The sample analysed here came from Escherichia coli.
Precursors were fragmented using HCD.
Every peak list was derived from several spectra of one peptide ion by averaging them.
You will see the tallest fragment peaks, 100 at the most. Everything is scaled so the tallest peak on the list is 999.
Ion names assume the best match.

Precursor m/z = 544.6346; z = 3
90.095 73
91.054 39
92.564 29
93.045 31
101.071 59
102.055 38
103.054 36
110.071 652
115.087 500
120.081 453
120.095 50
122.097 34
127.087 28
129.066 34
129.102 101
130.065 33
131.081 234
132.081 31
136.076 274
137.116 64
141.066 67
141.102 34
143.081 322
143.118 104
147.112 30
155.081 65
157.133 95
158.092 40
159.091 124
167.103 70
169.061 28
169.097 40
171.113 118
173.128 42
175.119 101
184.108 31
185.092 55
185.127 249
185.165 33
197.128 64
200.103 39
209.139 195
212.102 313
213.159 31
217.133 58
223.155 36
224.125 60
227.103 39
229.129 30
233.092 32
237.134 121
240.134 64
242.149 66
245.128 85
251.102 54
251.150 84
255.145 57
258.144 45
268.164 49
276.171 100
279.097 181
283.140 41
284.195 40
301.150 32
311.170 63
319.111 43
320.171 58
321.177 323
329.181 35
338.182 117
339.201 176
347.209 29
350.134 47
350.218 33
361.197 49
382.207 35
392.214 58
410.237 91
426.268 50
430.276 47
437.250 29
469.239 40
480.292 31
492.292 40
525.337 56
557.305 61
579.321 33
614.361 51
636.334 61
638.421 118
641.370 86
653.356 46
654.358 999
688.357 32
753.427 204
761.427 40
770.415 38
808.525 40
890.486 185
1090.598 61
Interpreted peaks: 185.127 = y_1 +R[Label:13C(6)15N(4)], 242.149 = y_2 +G, 339.201 = y_3 +P, 410.237 = y_4 +A, 557.305 = y_5 +F, 654.358 = y_6 +P, 753.427 = y_7 +V, 890.486 = y_8 +H, 1090.598 = y_10 +SI, 143.081 = b_2 +AA, 301.150 = b_4 +SA, 212.102 = b_3-H2O, 283.140 = b_4-H2O, 115.087 = a_2, 101.071 = internal AG-CO, 127.087 = internal PG-CO, 129.066 = internal AG, 141.102 = internal AP-CO, 143.118 = internal GL-CO, 155.081 = internal PG, 169.097 = internal AP, 171.113 = internal GL, 197.128 = internal VP, 200.103 = internal AAG, 209.139 = internal HV-CO, 217.133 = internal PF-CO, 223.155 = internal IH-CO, 237.134 = internal HV, 240.134 = internal GLS-H2O, 245.128 = internal PF, 251.150 = internal IH, 258.144 = internal GLS, 320.171 = internal SIH-H2O, 329.181 = internal AGLS, 338.182 = internal SIH, 350.218 = internal IHV, 437.250 = internal SIHV, 110.071 = imm(H), 120.081 = imm(F)
Peptide: AASAAGLSIHVPFAPGR[Label:13C(6)15N(4)]
Probability correct: 0.99
Modifications: a heavy SILAC label on R17; Elemental formula: C67[13C]6H116N18[15N]4O20; Theoretical neutral mass: 1630.8819 Da; Protein: Catalase-peroxidase (katG, P13029); Position in protein: 540-556; Taxon: Escherichia coli